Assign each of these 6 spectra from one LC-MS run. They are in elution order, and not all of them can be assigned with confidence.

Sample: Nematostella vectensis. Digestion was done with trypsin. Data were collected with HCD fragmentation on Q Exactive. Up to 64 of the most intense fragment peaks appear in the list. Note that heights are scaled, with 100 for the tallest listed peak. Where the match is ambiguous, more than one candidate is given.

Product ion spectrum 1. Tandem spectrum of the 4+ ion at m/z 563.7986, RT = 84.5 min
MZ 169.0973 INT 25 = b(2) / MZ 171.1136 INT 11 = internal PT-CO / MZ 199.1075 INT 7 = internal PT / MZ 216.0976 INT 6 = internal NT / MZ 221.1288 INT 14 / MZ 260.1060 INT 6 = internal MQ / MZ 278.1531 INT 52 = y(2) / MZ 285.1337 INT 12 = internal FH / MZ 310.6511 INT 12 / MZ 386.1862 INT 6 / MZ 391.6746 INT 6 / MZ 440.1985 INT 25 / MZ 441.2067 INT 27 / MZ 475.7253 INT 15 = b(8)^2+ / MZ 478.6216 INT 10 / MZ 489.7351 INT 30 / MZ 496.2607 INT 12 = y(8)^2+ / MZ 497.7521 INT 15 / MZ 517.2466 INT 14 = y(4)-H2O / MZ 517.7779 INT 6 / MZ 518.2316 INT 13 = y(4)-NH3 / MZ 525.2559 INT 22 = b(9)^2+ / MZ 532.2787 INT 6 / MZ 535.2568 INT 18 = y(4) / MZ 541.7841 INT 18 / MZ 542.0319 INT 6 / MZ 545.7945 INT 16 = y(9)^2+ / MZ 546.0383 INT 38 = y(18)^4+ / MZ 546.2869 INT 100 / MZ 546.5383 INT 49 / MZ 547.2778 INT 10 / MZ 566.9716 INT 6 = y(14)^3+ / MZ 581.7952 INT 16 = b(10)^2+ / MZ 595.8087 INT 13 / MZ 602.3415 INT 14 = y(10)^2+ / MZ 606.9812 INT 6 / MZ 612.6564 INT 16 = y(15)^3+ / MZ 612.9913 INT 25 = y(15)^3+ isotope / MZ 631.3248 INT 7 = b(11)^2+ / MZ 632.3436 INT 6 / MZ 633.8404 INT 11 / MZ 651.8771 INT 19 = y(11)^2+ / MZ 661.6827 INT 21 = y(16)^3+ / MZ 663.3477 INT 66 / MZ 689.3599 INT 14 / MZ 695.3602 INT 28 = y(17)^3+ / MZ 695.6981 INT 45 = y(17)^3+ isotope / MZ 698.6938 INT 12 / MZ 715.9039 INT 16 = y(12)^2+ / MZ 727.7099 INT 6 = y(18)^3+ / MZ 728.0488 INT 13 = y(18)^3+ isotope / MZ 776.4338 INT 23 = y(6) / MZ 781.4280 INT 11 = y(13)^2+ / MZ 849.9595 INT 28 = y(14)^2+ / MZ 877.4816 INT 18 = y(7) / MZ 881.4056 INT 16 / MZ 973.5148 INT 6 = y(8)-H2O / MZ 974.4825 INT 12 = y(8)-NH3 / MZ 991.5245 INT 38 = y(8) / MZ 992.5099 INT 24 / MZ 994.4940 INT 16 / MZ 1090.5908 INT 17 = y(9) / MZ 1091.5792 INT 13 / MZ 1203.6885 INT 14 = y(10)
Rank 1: APTFHHMQVLVNTVK(me)QEMK, 0.45

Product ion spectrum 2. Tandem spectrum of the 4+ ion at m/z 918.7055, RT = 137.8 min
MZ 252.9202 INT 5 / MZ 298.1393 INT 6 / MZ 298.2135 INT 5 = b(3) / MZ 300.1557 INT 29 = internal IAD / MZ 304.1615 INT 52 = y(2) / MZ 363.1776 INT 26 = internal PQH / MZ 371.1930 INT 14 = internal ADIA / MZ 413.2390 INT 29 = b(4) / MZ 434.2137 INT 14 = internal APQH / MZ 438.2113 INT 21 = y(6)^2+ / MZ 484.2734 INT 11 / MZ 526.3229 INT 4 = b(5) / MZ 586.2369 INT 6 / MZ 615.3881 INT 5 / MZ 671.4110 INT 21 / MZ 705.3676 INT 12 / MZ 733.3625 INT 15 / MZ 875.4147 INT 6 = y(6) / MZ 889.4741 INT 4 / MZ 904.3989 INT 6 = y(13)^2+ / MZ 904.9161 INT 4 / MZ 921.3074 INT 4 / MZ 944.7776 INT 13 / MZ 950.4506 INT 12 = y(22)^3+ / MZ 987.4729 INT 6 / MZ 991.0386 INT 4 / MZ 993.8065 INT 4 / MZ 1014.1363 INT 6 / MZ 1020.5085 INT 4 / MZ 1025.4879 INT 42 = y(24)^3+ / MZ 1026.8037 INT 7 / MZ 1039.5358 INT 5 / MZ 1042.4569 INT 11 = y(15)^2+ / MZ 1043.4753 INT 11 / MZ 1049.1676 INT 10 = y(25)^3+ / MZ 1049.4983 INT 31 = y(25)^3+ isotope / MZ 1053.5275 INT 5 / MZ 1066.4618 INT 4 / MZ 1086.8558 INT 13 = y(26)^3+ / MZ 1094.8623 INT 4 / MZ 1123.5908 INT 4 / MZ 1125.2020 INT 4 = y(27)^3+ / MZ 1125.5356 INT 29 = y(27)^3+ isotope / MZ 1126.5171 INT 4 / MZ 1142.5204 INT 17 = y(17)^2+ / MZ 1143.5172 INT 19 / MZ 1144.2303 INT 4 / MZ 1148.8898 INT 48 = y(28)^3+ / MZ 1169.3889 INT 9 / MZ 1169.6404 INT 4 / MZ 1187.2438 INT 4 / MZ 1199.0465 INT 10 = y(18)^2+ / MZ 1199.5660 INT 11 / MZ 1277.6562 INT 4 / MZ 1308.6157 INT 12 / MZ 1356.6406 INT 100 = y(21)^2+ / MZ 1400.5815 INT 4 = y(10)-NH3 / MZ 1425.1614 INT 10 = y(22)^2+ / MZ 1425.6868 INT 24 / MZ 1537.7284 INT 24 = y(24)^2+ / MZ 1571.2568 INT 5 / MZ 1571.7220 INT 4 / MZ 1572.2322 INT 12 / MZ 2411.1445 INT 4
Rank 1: LIADIAPQHPFAITVFENYLYYTDWNRDER isolated at M+1, 0.90
Molecular formula: C171H244N42O49 | Intensity explained: 66% | Cleavages seen: 13 of 29 | Protein: EGF-like domain-containing protein (NEMVEDRAFT_v1g60176, A7RXU8) | Residues: 604-633

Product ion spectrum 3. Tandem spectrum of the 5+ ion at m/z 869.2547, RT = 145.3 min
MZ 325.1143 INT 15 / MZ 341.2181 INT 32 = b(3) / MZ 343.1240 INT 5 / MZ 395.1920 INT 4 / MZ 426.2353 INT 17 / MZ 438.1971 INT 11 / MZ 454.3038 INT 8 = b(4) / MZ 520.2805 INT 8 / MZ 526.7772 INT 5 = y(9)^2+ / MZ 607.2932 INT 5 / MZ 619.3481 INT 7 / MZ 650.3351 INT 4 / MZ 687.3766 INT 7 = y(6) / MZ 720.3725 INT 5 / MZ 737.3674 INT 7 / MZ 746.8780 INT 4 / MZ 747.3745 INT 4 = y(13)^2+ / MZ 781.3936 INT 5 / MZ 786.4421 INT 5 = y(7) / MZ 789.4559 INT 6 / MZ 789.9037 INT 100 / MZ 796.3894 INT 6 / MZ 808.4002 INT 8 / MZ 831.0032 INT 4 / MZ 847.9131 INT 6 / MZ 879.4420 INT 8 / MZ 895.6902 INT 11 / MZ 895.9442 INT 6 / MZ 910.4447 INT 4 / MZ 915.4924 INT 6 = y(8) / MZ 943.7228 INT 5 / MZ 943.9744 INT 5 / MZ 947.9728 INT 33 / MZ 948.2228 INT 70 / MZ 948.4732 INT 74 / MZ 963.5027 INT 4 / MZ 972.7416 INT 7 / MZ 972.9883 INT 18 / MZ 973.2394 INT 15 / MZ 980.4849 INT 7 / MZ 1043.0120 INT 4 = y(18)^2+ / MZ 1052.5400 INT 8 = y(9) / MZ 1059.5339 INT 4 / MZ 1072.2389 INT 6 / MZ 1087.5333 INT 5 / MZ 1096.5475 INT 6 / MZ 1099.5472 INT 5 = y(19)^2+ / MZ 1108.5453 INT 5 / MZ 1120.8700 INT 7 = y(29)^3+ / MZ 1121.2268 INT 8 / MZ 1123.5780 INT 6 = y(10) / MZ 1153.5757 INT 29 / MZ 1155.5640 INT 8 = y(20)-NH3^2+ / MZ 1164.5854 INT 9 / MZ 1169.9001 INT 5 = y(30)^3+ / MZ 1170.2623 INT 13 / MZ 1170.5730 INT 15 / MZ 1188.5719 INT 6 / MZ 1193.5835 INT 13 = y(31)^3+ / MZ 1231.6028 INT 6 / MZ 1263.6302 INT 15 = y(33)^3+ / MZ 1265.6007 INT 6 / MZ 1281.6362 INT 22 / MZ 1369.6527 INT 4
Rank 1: NLLLVPIAFTSDHIETLHELDIEYAQELAHEVGVENIR isolated at M+1, 0.90
Molecular formula: C195H306N50O62 | Intensity explained: 18% | Cleavages seen: 14 of 37 | Protein: Ferrochelatase (NEMVEDRAFT_v1g186132, A7S629) | Residues: 313-350

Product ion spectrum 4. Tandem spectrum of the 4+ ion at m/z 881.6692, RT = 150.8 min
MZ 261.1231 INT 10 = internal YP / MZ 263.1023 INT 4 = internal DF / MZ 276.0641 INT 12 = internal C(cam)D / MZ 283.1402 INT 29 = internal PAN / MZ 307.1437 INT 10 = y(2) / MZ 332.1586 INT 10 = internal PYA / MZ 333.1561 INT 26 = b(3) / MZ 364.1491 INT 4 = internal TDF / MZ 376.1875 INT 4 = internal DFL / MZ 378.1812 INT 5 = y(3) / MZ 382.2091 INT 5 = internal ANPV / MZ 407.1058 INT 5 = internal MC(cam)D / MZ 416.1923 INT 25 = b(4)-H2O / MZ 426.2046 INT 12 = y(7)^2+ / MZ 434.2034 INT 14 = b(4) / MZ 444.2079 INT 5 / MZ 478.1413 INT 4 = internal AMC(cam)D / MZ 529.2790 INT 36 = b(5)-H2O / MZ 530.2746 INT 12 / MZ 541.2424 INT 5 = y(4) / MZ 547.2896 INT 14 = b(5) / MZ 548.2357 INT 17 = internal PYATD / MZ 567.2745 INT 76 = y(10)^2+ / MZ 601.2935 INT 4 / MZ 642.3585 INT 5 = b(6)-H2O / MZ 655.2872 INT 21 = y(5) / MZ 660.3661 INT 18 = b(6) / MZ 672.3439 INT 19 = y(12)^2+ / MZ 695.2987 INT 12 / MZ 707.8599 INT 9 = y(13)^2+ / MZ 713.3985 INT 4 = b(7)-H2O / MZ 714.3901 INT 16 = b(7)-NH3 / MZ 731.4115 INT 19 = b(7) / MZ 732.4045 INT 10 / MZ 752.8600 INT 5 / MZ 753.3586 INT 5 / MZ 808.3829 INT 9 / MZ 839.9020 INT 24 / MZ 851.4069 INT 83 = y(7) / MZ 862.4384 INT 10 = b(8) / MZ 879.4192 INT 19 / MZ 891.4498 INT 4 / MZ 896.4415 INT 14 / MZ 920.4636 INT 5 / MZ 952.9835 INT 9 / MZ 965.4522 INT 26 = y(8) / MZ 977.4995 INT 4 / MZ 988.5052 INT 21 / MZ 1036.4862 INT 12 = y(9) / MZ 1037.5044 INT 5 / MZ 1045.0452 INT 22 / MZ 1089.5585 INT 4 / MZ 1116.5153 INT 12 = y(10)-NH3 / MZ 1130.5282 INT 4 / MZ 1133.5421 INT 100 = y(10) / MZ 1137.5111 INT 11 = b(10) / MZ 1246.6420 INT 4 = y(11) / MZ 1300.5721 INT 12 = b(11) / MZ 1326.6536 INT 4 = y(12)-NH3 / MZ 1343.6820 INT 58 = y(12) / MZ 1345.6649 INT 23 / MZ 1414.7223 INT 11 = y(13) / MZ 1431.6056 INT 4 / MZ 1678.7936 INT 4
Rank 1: NAFTIIAMC(cam)DYPYATDFLAPLPANPVNYAC(cam)K isolated at M+2, 0.99
Molecular formula: C161H237N37O46S3 | Intensity explained: 77% | Cleavages seen: 19 of 30

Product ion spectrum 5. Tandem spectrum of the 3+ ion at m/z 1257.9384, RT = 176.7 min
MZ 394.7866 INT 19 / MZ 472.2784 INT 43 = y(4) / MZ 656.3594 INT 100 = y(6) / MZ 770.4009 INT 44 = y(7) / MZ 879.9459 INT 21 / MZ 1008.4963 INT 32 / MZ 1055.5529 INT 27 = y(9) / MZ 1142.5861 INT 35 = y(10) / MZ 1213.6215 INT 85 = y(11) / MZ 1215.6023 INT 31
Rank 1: GIC(cam)SMIGANPGGVVQDFIFFC(cam)DAVASWVNPSPDLK isolated at M+3, 0.55

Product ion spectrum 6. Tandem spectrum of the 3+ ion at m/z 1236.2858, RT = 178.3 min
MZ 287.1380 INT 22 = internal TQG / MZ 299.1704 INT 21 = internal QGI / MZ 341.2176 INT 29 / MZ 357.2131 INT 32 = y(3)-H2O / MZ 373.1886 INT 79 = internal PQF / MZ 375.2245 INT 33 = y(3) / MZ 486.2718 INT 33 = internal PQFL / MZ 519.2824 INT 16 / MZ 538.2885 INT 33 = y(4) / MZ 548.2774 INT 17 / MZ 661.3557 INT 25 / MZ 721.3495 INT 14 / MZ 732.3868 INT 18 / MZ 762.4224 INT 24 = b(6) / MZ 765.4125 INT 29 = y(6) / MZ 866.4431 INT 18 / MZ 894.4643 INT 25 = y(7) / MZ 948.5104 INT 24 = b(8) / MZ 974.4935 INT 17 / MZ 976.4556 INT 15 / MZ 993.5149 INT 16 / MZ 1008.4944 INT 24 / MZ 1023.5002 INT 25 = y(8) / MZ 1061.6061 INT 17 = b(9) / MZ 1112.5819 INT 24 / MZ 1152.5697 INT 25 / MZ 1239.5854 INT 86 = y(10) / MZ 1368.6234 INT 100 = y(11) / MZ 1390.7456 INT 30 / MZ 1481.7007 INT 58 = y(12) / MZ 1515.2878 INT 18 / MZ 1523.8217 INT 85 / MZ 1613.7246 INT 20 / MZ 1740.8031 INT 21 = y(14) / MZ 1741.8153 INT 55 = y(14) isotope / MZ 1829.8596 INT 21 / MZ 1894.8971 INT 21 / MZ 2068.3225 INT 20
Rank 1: LYPQFLSVIESTWTQGIQMIESEEENLYEVK isolated at M+3, 0.85
Molecular formula: C168H255N37O55S | Intensity explained: 60% | Cleavages seen: 12 of 30 | Protein: Uncharacterized protein (NEMVEDRAFT_v1g225518, A7TD61) | Residues: 156-186